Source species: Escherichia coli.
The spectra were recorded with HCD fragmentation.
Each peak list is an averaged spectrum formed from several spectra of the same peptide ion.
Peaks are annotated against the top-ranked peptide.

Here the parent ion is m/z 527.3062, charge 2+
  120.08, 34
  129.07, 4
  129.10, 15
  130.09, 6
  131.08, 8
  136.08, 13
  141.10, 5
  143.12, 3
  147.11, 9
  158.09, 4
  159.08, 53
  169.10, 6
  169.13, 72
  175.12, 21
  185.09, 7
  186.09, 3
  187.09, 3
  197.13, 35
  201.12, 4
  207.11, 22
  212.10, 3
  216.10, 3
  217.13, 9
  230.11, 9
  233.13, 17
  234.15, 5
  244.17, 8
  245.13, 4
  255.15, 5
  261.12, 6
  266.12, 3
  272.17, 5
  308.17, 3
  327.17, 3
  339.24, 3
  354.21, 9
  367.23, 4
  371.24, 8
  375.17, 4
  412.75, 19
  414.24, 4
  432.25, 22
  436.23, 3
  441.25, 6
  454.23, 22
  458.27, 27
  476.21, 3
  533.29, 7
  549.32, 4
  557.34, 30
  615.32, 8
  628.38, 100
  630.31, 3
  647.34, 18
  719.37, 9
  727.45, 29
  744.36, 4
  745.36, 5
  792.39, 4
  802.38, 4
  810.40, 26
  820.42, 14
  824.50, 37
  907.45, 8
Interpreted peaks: y6+ 628.38 | PV-CO internal 169.13 | b2+ 159.08 | y8+ 824.50 | PV internal 197.13 | y5+ 557.34 | y7+ 727.45 | y4+ 458.27 | y1+ 175.12 | y8++ 412.75 | b3+ 230.11 | y3-NH3+ 354.21 | a2+ 131.08 | y3+ 371.24 | SP internal 185.09 | AP internal 169.10 | y4-NH3+ 441.25 | AP-CO internal 141.10 | y1-NH3+ 158.09 | GA internal 129.07 | PVAV internal 367.23 | b4+ 327.17 | b3-H2O+ 212.10
Candidate: TGAPVAVSPVR
Match confidence: 99%
PTMs: none
Molecular formula: C46H80N14O14
Theoretical neutral mass: 1052.5978 Da
Bonds covered: 8 of 10
Order not fixed by the main ion series: T1-G2, P9-V10